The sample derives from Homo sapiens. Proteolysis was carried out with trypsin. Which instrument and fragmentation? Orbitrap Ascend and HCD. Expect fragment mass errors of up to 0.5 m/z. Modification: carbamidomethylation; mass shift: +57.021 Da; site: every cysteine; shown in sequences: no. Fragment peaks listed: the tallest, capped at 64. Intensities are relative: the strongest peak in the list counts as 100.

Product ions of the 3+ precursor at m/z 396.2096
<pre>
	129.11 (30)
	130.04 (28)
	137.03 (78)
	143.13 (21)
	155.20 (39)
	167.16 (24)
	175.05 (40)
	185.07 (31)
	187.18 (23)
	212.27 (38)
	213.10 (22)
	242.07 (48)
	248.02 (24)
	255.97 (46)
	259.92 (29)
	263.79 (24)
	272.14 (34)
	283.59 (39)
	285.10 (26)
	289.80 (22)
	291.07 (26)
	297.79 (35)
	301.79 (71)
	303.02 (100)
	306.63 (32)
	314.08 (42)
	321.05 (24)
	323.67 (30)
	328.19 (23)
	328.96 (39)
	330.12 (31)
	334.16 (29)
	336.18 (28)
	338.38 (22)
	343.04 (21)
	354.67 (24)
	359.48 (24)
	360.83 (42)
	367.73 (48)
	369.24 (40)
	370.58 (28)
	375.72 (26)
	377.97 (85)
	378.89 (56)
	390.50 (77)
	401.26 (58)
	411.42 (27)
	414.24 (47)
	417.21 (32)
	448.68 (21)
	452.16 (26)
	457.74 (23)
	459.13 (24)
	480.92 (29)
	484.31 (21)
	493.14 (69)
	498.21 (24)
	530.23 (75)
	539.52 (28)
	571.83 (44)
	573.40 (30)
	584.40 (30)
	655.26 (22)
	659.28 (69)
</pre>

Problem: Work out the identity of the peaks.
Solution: 185.07 y1, 314.08 y2, 401.26 y3, 530.23 y4, 659.28 y5, 167.16 y1-H2O, 390.50 p-H2O³⁺

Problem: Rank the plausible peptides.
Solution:
1) R[+10.0083]K[+8.0142]PQEESER[+10.0083] - 0.99

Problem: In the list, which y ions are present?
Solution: y1, y2, y3, y4 and y5.

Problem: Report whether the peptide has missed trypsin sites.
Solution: None present.